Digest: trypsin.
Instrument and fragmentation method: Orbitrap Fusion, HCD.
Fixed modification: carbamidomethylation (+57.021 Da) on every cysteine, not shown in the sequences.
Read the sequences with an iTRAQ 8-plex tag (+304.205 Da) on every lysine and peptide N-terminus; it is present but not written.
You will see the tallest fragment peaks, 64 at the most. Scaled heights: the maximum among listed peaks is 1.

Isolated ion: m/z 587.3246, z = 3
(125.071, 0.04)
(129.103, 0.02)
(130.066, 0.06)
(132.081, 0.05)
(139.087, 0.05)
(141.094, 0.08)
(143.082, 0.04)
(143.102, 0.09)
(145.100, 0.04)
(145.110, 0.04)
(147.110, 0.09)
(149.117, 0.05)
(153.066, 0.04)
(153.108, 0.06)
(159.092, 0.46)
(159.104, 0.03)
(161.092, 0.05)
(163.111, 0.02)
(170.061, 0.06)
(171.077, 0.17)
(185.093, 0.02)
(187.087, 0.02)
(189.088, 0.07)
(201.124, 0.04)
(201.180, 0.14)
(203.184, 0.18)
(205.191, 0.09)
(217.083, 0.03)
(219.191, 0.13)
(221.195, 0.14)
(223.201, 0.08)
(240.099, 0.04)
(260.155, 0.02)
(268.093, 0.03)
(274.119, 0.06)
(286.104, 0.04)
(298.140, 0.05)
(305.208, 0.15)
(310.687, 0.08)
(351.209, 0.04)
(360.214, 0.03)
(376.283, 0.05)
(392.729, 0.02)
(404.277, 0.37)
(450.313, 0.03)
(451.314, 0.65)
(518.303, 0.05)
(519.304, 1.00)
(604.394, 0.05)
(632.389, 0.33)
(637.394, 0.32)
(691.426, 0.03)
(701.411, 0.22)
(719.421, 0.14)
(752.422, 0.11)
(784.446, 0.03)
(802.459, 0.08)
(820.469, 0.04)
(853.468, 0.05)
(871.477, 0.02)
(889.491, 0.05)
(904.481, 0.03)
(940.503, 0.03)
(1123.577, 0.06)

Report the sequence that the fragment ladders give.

Neutral precursor mass: 1758.952 Da, from m/z 587.3246 at charge 3+.

Stepping through the y ions from the C-terminus, beginning from water plus a proton (19.018):
y1 451.314: +432.296 = K(+304.21)
y2 637.394: +186.080 = W
y3 752.422: +115.028 = D
y4 853.468: +101.046 = T
y5 940.503: +87.035 = S
Last y -> MH+ (whole peptide): 819.46 = a gap that this step does not resolve

The b-ion series, read from the N-terminus, with a start of 1.007 (one proton):
b1 404.277: +403.270 = V with the terminal +304.21
b2 519.304: +115.027 = D
b3 632.389: +113.085 = L/I
b4 719.421: +87.032 = S
b5 820.469: +101.048 = T
b(n) 1123.577: +303.108 = a gap that this step does not resolve
Delta (MH+ - H2O - last b): 618.37 = a gap that could be K(+304.21) + W

The matched peptide reads VDLSTSTDWK and has a calculated mass of 1758.961 Da. The masses do not tell L from I, so that choice is not read from the ladders.

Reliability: 0.99
Assignments: 519.304 is b2 | 451.314 is y1 | 159.092 is Imm-W | 404.277 is b1 | 632.389 is b3 | 637.394 is y2 | 701.411 is b4-18 | 171.077 is int(ST-18) | 719.421 is b4 | 752.422 is y3 | 802.459 is b5-18 | 310.687 is y2-17^2+ | 189.088 is int(ST) | 1123.577 is b8 | 604.394 is a3 | 889.491 is b6-18 | 161.092 is int(ST-28) | 376.283 is a1 | 853.468 is y4 | 201.124 is int(LS) | 820.469 is b5 | 691.426 is a4 | 940.503 is y5 | 217.083 is int(TD)